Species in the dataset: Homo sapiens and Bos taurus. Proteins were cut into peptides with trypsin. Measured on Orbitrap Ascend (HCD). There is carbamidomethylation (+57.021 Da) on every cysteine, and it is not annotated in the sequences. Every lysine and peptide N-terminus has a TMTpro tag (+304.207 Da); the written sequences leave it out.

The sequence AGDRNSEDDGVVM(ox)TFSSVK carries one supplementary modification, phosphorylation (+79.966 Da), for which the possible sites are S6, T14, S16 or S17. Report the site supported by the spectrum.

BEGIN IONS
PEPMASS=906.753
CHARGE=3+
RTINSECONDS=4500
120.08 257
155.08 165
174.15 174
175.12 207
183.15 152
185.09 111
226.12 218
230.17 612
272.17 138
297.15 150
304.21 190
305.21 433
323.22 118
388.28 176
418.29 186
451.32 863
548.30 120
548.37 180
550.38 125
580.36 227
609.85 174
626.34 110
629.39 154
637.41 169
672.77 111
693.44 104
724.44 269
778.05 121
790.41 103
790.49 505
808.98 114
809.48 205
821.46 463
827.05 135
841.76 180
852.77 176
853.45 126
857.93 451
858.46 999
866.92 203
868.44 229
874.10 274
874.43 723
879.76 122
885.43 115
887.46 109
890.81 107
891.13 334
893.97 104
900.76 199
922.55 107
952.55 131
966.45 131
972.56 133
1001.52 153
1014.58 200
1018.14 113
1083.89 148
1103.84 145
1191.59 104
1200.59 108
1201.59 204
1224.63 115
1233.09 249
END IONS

The location is S6: AGDRNS(ph)EDDGVVM(ox)TFSSVK. Localization to S6 is in line with b9^2 at 672.77 and y6 at 972.56; localization to T14 is not. Agreement with b9^2 at 672.77, y4 at 724.44 and y6 at 972.56 is found for S6 but not for S16. A modification at S6 accounts for y3 at 637.41, y4 at 724.44 and y6 at 972.56, whereas one at S17 does not.

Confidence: 0.90
Marked peaks:
- 120.08: imm. F
- 305.21: tag ion
- 451.32: y1
- 548.30: b3
- 550.38: y2
- 637.41: y3
- 672.77: b9^2
- 724.44: y4
- 874.10: precursor-98^3
- 874.43: precursor-98^3 M+1
- 885.43: precursor-64^3
- 887.46: b6-98
- 900.76: precursor-18^3
- 972.56: y6